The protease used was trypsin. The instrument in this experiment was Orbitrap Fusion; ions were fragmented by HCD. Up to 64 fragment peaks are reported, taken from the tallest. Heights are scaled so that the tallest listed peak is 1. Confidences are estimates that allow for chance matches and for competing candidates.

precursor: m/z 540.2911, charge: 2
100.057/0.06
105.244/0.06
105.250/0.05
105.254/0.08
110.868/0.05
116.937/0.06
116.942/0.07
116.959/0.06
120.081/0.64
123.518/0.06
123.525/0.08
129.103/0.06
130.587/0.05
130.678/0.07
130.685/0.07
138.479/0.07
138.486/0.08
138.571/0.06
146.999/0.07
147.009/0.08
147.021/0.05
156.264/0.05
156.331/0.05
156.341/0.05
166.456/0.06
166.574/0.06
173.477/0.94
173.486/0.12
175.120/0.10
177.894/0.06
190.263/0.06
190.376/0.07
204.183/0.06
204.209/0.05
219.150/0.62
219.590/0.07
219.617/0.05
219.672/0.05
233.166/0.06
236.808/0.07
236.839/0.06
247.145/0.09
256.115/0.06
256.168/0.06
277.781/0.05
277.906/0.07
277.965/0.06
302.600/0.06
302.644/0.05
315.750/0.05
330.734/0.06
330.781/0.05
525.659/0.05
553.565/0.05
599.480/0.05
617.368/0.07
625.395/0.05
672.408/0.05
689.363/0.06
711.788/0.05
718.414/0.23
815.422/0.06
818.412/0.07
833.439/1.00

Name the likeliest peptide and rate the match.
FVDTTLVER, 98%

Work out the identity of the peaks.
ion	m/z
y1	175.120
y5	617.368
y6	718.414
y7	833.439
b2	247.145
y7-H2O	815.422
a2	219.150
Imm-F	120.081

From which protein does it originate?
Asparagine--tRNA ligase (asnS, Q72G53), residues 286 to 294.

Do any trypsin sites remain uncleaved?
Zero missed sites.

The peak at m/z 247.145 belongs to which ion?
The peak at m/z 247.145 comes from b2, that is, the first 2 residues (FV), charge 1+.

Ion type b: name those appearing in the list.
b2.